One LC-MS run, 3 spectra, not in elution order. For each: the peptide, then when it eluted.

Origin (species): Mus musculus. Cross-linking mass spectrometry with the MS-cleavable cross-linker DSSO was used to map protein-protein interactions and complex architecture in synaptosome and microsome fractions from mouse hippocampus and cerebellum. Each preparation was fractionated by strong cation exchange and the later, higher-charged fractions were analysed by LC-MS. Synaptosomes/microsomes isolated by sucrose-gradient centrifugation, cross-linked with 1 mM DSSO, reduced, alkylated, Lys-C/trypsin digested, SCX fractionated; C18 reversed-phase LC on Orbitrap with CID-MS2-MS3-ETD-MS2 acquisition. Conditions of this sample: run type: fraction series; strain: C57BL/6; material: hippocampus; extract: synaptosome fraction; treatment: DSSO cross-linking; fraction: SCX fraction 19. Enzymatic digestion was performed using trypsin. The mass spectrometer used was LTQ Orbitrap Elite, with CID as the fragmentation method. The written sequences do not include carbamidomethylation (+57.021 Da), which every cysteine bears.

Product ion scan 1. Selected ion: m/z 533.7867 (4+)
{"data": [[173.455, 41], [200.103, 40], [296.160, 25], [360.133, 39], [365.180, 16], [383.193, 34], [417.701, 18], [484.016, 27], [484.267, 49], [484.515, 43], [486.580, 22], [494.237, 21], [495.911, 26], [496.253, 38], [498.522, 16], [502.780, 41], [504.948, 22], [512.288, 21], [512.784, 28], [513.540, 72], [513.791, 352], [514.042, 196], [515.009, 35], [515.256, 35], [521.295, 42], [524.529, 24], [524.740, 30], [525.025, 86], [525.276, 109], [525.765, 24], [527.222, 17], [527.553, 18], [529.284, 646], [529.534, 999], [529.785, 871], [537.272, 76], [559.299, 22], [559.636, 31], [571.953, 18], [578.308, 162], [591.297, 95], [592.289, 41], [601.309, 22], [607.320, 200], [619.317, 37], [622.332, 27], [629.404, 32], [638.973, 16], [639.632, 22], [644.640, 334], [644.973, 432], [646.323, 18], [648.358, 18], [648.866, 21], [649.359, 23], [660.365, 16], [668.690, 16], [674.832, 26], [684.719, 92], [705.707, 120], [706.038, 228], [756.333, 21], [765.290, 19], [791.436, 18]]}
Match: QALSGYRLSDQFHDILIR, probability 99%
Ions assigned:
200.103  b2
296.160  b3-NH3
383.193  b4-NH3
484.016  y16++++
484.267  y16++++ isotope
484.515  y16++++ 2nd isotope
504.948  y12+++
512.288  y8-H2O++
512.784  y8-NH3++
521.295  y8++
529.284  p-H2O++++
529.534  p-NH3++++
529.785  p-NH3++++ isotope
537.272  b10-H2O++
559.299  y13+++
559.636  y13+++ isotope
578.308  y14+++
601.309  b11-H2O++
607.320  y15+++
622.332  y10++
629.404  y5
668.690  y17+++
674.832  b12-H2O++
tR = 121.2 min

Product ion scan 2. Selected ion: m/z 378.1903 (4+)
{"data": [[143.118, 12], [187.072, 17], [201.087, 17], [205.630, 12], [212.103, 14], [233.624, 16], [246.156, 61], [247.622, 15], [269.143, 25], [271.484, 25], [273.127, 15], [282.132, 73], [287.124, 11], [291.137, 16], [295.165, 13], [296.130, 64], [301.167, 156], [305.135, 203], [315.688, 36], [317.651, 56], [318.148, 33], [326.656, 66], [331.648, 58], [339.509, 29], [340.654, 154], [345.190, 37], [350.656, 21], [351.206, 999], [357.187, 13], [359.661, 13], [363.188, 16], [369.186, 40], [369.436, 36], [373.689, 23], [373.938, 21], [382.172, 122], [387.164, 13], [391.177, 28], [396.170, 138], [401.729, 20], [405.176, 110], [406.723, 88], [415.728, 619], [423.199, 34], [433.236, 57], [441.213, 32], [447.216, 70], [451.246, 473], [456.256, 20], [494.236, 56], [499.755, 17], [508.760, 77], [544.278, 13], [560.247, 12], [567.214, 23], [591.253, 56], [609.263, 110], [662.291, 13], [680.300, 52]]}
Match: GIHDADAEARVEAR, probability 99%
Ions assigned:
143.118  a2
187.072  int(DA)
201.087  int(AE)
212.103  b4++
246.156  y2
247.622  b5++
296.130  b6-H2O++
301.167  y8+++
305.135  b6++
315.688  y5++
331.648  b7-H2O++
339.509  y9+++
340.654  b7++
351.206  y6++
357.187  y3-H2O
363.188  y10+++
373.689  p-H2O++++
373.938  p-NH3++++
396.170  b8-H2O++
405.176  b8++
406.723  y7-H2O++
415.728  y7++
423.199  b4
447.216  y12+++
451.246  y8++
456.256  y4-H2O
494.236  b5
499.755  y9-H2O++
508.760  y9++
544.278  y10++
591.253  b6-H2O
609.263  b6
662.291  b7-H2O
680.300  b7
tR = 41.4 min

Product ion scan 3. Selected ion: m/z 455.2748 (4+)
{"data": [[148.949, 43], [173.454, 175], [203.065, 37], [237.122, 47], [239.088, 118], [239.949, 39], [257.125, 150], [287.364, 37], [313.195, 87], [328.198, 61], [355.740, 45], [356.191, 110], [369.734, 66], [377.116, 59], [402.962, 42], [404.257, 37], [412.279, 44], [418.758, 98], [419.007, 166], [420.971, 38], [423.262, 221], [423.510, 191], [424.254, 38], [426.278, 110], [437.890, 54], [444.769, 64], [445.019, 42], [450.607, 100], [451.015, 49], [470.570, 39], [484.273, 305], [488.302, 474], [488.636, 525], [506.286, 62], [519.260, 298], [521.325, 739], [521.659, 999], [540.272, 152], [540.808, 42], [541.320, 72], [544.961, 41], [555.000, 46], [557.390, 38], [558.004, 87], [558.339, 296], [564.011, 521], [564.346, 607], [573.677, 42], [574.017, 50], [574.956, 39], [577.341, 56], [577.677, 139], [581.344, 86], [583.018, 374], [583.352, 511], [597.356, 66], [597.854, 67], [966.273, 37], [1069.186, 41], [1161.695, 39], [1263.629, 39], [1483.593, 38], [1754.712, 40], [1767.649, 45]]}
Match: AGQVIRIICILSHPIK, probability 99%
Ions assigned:
257.125  b3
313.195  b6++
328.198  a4
356.191  b4
369.734  b7++
404.257  y7++
423.262  y14++++
423.510  y14++++ isotope
426.278  b8++
450.607  y11+++
451.015  p-NH3++++
484.273  y8++
488.302  y12+++
488.636  y12+++ isotope
506.286  b9++
521.325  y13+++
521.659  y13+++ isotope
540.808  y9++
564.011  y14+++
564.346  y14+++ isotope
581.344  y5
583.018  y15+++
583.352  y15+++ isotope
597.356  y10++
597.854  y10++ isotope
tR = 134.5 min